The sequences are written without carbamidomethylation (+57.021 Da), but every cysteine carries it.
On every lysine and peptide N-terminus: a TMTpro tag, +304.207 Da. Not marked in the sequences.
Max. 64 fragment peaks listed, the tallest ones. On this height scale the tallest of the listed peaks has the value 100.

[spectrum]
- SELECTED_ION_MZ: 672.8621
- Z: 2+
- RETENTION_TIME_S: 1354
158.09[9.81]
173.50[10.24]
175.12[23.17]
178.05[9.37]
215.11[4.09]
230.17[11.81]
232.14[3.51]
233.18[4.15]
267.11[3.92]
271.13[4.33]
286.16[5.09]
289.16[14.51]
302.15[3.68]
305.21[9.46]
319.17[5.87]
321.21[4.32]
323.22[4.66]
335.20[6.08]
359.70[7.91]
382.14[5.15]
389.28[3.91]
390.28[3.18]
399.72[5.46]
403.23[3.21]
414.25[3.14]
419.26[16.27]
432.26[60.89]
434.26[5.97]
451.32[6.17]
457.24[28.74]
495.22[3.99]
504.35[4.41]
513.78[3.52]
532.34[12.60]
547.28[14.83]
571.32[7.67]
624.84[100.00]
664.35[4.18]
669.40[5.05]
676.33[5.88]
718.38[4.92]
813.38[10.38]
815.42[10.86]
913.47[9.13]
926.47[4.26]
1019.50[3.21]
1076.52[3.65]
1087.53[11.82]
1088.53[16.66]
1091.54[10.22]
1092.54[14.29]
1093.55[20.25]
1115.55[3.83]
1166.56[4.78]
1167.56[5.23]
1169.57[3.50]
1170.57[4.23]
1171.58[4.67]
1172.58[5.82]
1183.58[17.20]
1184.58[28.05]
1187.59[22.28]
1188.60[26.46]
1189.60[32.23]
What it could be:
  NLHEDLSGR 99%
Modifications: only the fixed ones | Elemental formula: C50[13C]7H94N16[15N]2O19 | Error: -1.6 ppm | Share of listed intensity explained: 35% | Backbone bonds with an ion: 8 of 8 | Source protein: Protein phosphatase 1 regulatory subunit 21 (Ppp1r21, F1LYZ8) | Protein positions: 206-214 | Species: Rattus norvegicus | Measured neutral mass: 1343.710 Da
Fragment matches: y1 = 175.12, y2 = 232.14, y3 = 319.17, y4 = 432.26, y5 = 547.28, y6 = 676.33, y7 = 813.38, y8 = 926.47, b1 = 419.26, b2 = 532.34, b3 = 669.40, b4^2+ = 399.72, b5 = 913.47, b5^2+ = 457.24, b6^2+ = 513.78, y1-17 = 158.09, y2-17 = 215.11, y3-17 = 302.15, y4-18 = 414.25, a2 = 504.35, precursor-17^2+ = 664.35, int. HED = 382.14, int. LHED = 495.22, tag ion = 305.21

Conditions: The sample under study is from Rattus norvegicus. Recorded for this sample: material: whole brain. Digestion enzyme: trypsin. Spectra from Orbitrap Fusion, fragmentation method HCD.